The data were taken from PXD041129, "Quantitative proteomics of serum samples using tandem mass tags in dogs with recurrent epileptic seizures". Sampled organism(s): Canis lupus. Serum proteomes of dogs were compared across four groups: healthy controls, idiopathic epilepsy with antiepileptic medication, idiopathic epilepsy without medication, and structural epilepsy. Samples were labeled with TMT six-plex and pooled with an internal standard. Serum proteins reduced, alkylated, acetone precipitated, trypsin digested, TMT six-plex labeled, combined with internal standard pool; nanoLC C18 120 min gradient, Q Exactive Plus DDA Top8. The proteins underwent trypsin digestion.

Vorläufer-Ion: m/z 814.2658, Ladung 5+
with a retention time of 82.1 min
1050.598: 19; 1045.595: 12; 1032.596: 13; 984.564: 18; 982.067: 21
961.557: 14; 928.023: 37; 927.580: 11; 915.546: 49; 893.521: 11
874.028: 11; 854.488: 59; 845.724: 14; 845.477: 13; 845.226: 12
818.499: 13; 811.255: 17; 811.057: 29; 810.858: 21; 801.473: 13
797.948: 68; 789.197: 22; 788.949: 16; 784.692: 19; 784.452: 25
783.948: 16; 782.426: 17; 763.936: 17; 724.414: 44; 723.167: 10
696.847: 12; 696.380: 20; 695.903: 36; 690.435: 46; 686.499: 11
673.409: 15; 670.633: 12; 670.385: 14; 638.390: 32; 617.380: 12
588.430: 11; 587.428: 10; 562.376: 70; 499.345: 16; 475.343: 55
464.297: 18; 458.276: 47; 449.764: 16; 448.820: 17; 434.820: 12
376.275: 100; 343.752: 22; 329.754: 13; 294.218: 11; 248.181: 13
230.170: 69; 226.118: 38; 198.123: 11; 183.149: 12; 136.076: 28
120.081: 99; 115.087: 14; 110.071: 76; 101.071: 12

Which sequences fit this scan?
(tmt)-K(tmt)VPITYDN(deam)GFLFIHTDK(tmt)PIYTPQQSVK(tmt) - 0.99

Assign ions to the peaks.
376.275 (y1) | 475.343 (y2) | 562.376 (y3) | 690.435 (y4) | 818.499 (y5) | 915.546 (y6) | 458.276 (y6²⁺) | 874.028 (y11²⁺) | 982.067 (y13²⁺) | 1050.598 (y14²⁺) | 587.428 (b1) | 294.218 (b1²⁺) | 686.499 (b2) | 343.752 (b2²⁺) | 448.820 (b4²⁺) | 499.345 (b5²⁺) | 638.390 (b7²⁺) | 695.903 (b8²⁺) | 724.414 (b9²⁺) | 797.948 (b10²⁺) | 854.488 (b11²⁺) | 928.023 (b12²⁺) | 984.564 (b13²⁺) | 673.409 (y4-NH3) | 801.473 (y5-NH3) | 449.764 (y6-NH3²⁺) | 788.949 (b10-H2O²⁺) | 845.477 (b11-H2O²⁺) | 810.858 (parent-NH3⁵⁺) | 198.123 (int. PQ-CO) | 226.118 (int. PQ) | 101.071 (imm Q) | 110.071 (imm H) | 120.081 (imm F) | 136.076 (imm Y) | 230.170 (intact tag) | 811.057 (parent-NH3⁵⁺ M+1) | 811.255 (parent-NH3⁵⁺ M+2)

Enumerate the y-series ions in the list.
y1, y2, y3, y4, y5, y6, y11, y13 and y14.